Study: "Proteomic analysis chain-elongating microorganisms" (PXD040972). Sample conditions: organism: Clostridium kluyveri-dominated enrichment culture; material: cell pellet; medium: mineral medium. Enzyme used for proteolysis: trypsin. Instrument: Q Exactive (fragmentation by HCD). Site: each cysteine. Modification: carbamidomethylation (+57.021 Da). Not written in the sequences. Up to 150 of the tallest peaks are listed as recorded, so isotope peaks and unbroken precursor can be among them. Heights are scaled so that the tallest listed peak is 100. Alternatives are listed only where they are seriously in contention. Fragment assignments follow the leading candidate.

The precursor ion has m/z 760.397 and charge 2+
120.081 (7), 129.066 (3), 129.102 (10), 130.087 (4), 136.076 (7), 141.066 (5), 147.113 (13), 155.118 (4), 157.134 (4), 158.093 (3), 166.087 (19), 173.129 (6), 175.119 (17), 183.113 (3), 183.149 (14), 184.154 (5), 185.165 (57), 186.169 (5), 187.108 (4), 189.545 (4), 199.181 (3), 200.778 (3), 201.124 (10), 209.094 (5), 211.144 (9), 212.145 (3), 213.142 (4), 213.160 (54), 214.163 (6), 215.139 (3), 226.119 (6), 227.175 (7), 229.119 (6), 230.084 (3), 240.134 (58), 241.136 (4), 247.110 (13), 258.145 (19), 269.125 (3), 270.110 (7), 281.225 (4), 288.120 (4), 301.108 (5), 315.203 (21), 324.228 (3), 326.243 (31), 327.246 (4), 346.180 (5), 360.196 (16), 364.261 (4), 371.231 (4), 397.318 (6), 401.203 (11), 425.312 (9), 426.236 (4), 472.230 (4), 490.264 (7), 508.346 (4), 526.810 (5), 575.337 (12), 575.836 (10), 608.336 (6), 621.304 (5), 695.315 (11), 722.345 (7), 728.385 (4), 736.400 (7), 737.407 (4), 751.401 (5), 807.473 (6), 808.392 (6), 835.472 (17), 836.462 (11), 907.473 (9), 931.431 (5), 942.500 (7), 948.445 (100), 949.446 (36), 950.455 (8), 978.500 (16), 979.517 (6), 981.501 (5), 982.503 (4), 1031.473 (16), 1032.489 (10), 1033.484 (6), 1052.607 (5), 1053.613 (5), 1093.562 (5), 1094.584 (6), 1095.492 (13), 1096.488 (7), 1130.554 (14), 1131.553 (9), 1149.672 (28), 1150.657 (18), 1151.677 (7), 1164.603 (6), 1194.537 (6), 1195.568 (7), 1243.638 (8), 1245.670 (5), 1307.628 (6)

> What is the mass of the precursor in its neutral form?
Multiplying (m/z − 1.00728) by 2 gives a neutral mass of 1518.779 Da.

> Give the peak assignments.
y8	948.445
a2	185.165
b2	213.160
y8 M+1	949.446
b3	326.243
y1	175.119
int. IVM[Oxidation]	360.196
y10-64	1130.554
y9	1095.492
y10-64 M+1	1131.553
b4	425.312
y8 M+2	950.455
y11-64	1243.638
y4	490.264
y6	722.345
y9 M+1	1096.488
y11	1307.628
b2 M+1	214.163
a4	397.318
y10	1194.537
prec-18^2	751.401
y5	621.304
a2 M+1	186.169
y8-17	931.431
b3 M+1	327.246
b5-64	508.346
y1-17	158.093

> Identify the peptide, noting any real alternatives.
1) VIIVM[Oxidation]PETMSVER: 99%

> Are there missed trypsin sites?
No.

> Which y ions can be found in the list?
y1, y4, y5, y6, y8, y9, y10 and y11.